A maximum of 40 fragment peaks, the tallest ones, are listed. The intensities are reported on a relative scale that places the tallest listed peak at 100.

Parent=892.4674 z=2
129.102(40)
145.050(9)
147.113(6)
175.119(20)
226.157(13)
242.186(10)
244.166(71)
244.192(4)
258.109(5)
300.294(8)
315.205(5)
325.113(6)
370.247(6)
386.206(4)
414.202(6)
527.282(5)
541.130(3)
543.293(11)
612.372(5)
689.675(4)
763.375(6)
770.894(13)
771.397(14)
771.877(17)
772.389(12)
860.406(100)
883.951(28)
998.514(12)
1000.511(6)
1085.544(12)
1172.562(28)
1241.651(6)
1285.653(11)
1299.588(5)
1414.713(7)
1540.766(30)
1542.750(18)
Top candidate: IKQEISSPSRDNGQPK
Reliability: 0.99
Not ruled out: n/a
Mods: none
Formula: C74H126N24O27
Theoretical neutral mass: 1782.9224 Da
Precursor error: -1.2 ppm
Share of listed intensity explained: 66%
Bonds covered: 9 of 15
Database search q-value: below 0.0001
From protein: Methylcytosine dioxygenase TET2 (Tet2, Q4JK59)
Position in protein: 952-967
Protein's organism: Mus musculus
Order not shown by the fragments: I1-K2, P8-D11, N12-Q14
Annotation: 244.166 -> y2, 129.102 -> y1-H2O, 1540.766 -> b14, 1172.562 -> y11, 883.951 -> parent-NH3^2, 1542.750 -> y14, 771.877 -> y14^2, 771.397 -> b14^2 M+1, 226.157 -> y2-H2O, 770.894 -> b14^2, 1085.544 -> y10, 998.514 -> y9, 543.293 -> y5, 1285.653 -> y12, 242.186 -> b2, 1414.713 -> y13, 1241.651 -> b11, 370.247 -> b3, 147.113 -> y1, 763.375 -> y14-NH3^2, 258.109 -> int(QE), 612.372 -> b5, 386.206 -> int(KQE)

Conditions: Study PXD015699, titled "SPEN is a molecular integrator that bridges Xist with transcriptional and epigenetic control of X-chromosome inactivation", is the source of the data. Organism: Mus musculus. Peptides were generated by digestion with trypsin. Acquisition: HCD on Q Exactive HF-X.